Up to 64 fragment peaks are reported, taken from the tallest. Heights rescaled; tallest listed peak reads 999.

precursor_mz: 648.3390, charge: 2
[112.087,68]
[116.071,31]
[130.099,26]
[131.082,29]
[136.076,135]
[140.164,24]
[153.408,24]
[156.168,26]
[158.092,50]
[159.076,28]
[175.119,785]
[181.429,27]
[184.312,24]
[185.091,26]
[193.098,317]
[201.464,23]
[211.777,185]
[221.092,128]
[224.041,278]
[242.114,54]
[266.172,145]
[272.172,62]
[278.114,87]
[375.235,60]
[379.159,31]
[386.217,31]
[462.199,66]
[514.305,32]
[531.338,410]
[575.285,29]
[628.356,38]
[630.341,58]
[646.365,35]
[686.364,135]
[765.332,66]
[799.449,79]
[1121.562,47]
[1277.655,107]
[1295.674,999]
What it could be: {"GYGTTLGN[Deamidated]SLRR": "99%"}
Mods: deamidation on N8; Elemental formula: C54H90N18O19; Calculated monoisotopic mass: 1294.6630 Da; Precursor mass error: +0.4 ppm; Backbone bonds with an ion: 6 of 11; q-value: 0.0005; Source protein: DNA-directed RNA polymerase subunit alpha (rpoA, P20429); Observed mass: 1294.663 Da
Peaks accounted for:
* 112.09 = Imm-R-NH3
* 131.08 = internal-GT-CO
* 136.08 = Imm-Y
* 158.09 = y1-NH3
* 159.08 = internal-GT
* 175.12 = y1
* 193.10 = a2
* 221.09 = b2
* 278.11 = b3
* 379.16 = b4
* 462.20 = b5-H2O
* 514.31 = y4-NH3
* 531.34 = y4
* 575.29 = b6-H2O
* 628.36 = y5-H2O
* 646.37 = y5
* 686.36 = y6-NH3
* 799.45 = y7-NH3
* 1121.56 = b11
* 1295.67 = parent

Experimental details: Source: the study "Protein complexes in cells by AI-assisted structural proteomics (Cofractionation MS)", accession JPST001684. Origin (species): Bacillus subtilis subsp. subtilis str. 168. Conditions of this sample: strain: 168. Enzymatic digestion was performed using trypsin. Spectrometer: Q Exactive.